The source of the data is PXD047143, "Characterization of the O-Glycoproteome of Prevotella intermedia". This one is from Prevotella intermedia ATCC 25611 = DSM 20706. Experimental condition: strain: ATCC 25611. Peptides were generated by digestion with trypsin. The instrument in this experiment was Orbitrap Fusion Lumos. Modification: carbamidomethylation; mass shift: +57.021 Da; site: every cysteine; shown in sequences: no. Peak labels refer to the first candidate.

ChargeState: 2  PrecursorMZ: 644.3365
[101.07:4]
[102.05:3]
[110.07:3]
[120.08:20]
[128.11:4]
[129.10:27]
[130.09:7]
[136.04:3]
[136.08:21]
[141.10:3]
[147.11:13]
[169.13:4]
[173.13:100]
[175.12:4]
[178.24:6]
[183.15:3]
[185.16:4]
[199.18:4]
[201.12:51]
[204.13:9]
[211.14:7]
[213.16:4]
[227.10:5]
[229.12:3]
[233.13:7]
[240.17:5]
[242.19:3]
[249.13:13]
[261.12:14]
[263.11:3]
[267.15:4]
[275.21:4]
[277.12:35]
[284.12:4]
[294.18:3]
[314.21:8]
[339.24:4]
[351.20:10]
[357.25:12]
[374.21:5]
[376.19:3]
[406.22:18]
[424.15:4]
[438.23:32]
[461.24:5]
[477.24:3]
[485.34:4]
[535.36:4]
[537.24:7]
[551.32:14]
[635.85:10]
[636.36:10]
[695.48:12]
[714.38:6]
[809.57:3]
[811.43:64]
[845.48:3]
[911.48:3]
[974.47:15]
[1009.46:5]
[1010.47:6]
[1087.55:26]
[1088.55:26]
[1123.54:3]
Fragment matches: a2 = 173.13; y7 = 811.43; b2 = 201.12; int LM[+31.9898] = 277.12; y4 = 438.23; y1-H2O = 129.10; y9 isotope = 1088.55; y9 = 1087.55; immonium Y = 136.08; immonium F = 120.08; y7(2+) = 406.22; y8 = 974.47; y5 = 551.32; int PY = 261.12; int LM[+31.9898]-CO = 249.13; y1 = 147.11; y3 = 351.20; y2 = 204.13; b3 = 314.21; int PY-CO = 233.13; y1-NH3 = 130.09; int LM[+31.9898]PY = 537.24; y6 = 714.38; int PYIS = 461.24; int PYI = 374.21; int M[+31.9898]PY = 424.15; int VL-CO = 185.16; int VL = 213.16; int VLM[+31.9898] = 376.19; b4 = 477.24; b10-H2O = 1123.54
Putative peptide: TVLM[+31.9898]PYISFGK
Confidence: strong, 90%
Runners-up: none
Mods: dioxidation on M4
Molecular formula: C60H94N12O17S
Monoisotopic mass: 1286.6581 Da
Mass error: +0.3 ppm
Backbone bonds with an ion: 9 of 10
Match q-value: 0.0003
Neutral mass: 1286.658 Da